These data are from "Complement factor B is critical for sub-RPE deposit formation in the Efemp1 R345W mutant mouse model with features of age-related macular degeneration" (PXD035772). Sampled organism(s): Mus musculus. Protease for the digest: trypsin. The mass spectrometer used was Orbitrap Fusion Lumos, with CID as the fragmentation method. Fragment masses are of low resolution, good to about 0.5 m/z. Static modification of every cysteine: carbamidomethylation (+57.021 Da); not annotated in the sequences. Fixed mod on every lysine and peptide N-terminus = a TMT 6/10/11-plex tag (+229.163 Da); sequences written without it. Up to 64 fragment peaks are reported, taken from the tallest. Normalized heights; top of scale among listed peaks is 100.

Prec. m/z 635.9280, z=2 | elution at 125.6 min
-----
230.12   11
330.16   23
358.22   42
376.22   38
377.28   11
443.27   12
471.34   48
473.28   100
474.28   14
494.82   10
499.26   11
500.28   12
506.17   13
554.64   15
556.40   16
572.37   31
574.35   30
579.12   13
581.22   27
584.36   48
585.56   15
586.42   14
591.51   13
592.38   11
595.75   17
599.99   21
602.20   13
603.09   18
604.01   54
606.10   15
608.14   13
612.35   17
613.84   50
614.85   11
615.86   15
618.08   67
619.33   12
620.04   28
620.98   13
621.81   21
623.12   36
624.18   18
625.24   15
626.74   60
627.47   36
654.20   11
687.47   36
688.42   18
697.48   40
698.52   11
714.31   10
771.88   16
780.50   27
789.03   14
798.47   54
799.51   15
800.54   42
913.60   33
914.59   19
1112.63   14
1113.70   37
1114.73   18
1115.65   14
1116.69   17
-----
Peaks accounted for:
a1 330.16
b1 358.22
y1 376.22
y1 M+1 377.28
a2 443.27
b2 471.34
y2 473.28
y2 M+1 474.28
a3 556.40
y3 574.35
b3 584.36
b3 M+1 585.56
p-H2O 2+ 626.74
y4 687.47
y4 M+1 688.42
b4 697.48
b4 M+1 698.52
b5-H2O 780.50
b5 798.47
b5 M+1 799.51
y5 800.54
y6 913.60
y6 M+1 914.59
Rank 1: QILLTPK
Conf.: confident, 99%
PTMs: only the fixed ones
Molecular formula: C54[13C]8H109N11[15N]2O14
Monoisotopic mass: 1269.8426 Da
Precursor error: -0.9 ppm
Share of listed intensity explained: 48%
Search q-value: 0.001
Taxon: Mus musculus
Neutral mass: 1269.841 Da
Order not shown by the fragments: none